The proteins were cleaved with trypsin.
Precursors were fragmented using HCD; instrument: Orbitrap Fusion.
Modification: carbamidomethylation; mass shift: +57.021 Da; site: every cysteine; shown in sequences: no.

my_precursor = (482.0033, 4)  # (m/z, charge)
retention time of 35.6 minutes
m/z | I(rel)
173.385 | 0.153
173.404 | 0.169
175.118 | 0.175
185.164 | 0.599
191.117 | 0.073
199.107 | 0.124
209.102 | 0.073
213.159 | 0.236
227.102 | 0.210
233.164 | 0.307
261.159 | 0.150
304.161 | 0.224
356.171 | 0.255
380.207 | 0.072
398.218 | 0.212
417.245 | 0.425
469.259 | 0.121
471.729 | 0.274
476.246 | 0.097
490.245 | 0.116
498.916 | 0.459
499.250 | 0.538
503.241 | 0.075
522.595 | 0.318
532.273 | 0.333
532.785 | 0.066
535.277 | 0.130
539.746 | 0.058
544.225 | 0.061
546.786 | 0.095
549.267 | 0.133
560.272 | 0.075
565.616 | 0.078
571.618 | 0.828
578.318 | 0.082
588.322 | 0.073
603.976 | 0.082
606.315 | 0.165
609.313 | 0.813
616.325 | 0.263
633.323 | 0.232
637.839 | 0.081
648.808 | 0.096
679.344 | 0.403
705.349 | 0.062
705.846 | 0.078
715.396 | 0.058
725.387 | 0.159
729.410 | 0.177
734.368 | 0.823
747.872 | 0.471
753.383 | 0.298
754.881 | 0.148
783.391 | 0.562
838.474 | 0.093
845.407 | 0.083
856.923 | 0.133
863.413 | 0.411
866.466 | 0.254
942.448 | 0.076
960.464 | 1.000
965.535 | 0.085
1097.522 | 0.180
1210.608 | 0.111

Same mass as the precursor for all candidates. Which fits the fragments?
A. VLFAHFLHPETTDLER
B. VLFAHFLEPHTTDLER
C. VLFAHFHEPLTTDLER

Option A. Matched b and y ions stand at 23 for A, 20 for B and 18 for C.

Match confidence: 0.99
Labelled peaks: 175.118 [y1]; 185.164 [a2]; 199.107 [int(PE-CO)]; 209.102 [int(AH)]; 213.159 [b2]; 227.102 [int(PE)]; 233.164 [int(LF-CO)]; 261.159 [int(LF)]; 304.161 [y2]; 356.171 [int(FAH)]; 398.218 [int(HFL)]; 417.245 [y3]; 469.259 [int(LFAH)]; 471.729 [y8-H2O(2+)]; 498.916 [y12(3+)]; 499.250 [y12(3+) isotope]; 503.241 [int(FAHF)]; 522.595 [y13(3+)]; 532.273 [y4]; 535.277 [int(HFLH)]; 544.225 [int(PETTD)]; 549.267 [y9(2+)]; 571.618 [y14(3+)]; 609.313 [y15(3+)]; 633.323 [y5]; 637.839 [b11-H2O(2+)]; 679.344 [y11(2+)]; 715.396 [b6]; 734.368 [y6]; 747.872 [y12(2+)]; 754.881 [b13(2+)]; 783.391 [y13(2+)]; 845.407 [y7-H2O]; 856.923 [y14(2+)]; 863.413 [y7]; 942.448 [y8-H2O]; 960.464 [y8]; 965.535 [b8]; 1097.522 [y9]; 1210.608 [y10]